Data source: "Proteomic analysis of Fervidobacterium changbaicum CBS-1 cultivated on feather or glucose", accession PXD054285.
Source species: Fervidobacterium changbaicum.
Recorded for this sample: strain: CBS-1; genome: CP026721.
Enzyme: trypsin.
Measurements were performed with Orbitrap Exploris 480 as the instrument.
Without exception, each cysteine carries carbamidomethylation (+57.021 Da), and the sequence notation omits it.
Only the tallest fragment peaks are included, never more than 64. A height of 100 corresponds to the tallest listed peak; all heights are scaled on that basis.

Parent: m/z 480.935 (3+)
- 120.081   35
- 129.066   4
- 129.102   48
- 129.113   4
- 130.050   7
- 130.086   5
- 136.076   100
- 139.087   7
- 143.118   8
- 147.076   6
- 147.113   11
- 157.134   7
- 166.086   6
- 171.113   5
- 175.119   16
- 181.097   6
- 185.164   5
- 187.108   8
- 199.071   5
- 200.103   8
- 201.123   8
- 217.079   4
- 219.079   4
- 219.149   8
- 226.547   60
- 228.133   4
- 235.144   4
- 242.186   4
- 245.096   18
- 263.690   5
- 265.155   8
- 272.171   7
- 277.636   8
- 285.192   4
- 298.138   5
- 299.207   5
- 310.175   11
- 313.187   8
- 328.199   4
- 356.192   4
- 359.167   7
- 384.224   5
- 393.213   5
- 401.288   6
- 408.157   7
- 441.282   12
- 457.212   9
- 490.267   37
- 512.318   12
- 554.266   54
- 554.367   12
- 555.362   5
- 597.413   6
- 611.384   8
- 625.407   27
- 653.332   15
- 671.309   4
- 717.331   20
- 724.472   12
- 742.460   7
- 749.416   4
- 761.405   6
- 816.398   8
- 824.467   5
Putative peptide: LKAGAIAVYPM[+15.9949]YK (0.99)
Formula: C68H109N15O17S
Matched intensity: 57%
Bond coverage: 9 of 12
Measured neutral mass: 1439.783 Da
Order not shown by the fragments: L1-K2, A3-A5
Explained peaks: 129.102 [y(1)-H2O] | 130.086 [y(1)-NH3] | 136.076 [imm. Y] | 147.076 [y(2)-NH3++] | 147.113 [y(1)] | 200.103 [internal-AGA] | 242.186 [b(2)] | 277.636 [y(4)++] | 310.175 [y(2)] | 313.187 [internal-AGAI] | 328.199 [internal-KAGA] | 359.167 [y(5)++] | 393.213 [y(3)-CH4SO] | 408.157 [internal-YPM[+15.9949]] | 441.282 [b(5)] | 457.212 [y(3)] | 490.267 [y(4)-CH4SO] | 554.266 [y(4)] | 554.367 [b(6)] | 597.413 [a(7)] | 625.407 [b(7)] | 653.332 [y(5)-CH4SO] | 717.331 [y(5)] | 724.472 [b(8)] | 816.398 [y(6)]